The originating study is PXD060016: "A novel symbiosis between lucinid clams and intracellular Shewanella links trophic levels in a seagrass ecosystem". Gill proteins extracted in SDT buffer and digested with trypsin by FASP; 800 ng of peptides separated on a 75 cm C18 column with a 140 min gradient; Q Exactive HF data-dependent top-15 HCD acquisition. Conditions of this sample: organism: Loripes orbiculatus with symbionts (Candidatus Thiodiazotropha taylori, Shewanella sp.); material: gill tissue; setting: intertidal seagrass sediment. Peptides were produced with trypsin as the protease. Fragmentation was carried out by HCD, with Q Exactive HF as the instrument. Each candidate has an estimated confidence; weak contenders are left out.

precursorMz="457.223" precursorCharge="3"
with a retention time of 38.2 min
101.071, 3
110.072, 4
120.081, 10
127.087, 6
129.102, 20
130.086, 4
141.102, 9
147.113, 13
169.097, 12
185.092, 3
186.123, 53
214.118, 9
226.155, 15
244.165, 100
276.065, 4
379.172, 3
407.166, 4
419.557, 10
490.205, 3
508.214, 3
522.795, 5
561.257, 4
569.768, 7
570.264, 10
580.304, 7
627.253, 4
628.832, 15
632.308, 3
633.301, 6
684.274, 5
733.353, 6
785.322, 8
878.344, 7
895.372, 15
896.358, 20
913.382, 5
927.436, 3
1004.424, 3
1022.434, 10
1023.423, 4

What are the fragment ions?
101.071 → imm. Q
110.072 → imm. H
129.102 → y1-H2O
130.086 → y1-NH3
147.113 → y1
186.123 → a2
214.118 → b2
226.155 → y2-H2O
244.165 → y2
276.065 → internal-C[Carbamidomethyl]D
569.768 → y10-H2O++
570.264 → y10-NH3++
632.308 → y5
733.353 → y6
927.436 → y8

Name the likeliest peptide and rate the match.
NVQTGHTLC[Carbamidomethyl]DPK
Est. probability: 99%

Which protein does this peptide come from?
Elongation factor G (fusA, A0A7T8IQZ1, Shewanella algae), residues 380 to 391; it is shared, with other genes numbering 2.

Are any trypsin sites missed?
No, none.

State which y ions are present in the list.
y1, y2, y5, y6 and y8.